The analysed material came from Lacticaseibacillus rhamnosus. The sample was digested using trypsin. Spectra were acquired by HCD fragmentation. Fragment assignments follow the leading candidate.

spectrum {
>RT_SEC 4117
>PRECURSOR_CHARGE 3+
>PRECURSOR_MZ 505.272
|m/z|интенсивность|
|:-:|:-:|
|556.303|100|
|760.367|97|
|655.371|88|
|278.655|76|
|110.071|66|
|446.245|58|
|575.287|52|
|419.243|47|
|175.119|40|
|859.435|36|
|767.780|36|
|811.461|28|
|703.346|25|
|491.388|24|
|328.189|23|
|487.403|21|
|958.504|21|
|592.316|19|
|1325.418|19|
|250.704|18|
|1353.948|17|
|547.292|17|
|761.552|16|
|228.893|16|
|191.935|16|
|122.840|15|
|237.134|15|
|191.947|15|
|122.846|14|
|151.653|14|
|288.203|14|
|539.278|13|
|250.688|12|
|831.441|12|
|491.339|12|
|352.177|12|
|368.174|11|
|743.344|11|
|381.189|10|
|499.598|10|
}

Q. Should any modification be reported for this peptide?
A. Yes, as follows: a TMT 6/10/11-plex tag on the N-terminus.

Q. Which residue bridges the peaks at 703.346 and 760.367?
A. The step is 57.021; glycine (G) has residue mass 57.021 and matches it.

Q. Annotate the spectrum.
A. 175.119 (y1 +R) | 288.203 (y2 +L) | 419.243 (y3 +M) | 556.303 (y4 +H) | 278.655 (y4^2+) | 655.371 (y5 +V) | 328.189 (y5^2+) | 811.461 (y7 +GV) | 446.245 (b2 +[+229.1629]-TD) | 575.287 (b3 +E) | 703.346 (b4 +Q) | 760.367 (b5 +G) | 859.435 (b6 +V) | 958.504 (b7 +V) | 539.278 (y4-17) | 743.344 (b5-17) | 547.292 (a3) | 831.441 (a6) | 499.598 (parent-17^3+) | 237.134 (int. VH) | 368.174 (int. VHM) | 110.071 (imm. H)

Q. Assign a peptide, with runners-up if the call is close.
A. [+229.1629]-TDEQGVVHMLR
Confidence in the match: 99%
Runners-up: -

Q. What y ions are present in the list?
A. y1, y2, y3, y4, y5 and y7.

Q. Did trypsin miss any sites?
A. No missed cleavages.

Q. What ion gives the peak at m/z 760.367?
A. The m/z 760.367 peak is b5, meaning the first 5 residues (TDEQG), charge 1+.

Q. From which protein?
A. tRNA-specific 2-thiouridylase MnmA (mnmA, A0AAX0K3T2), residues 138 to 148.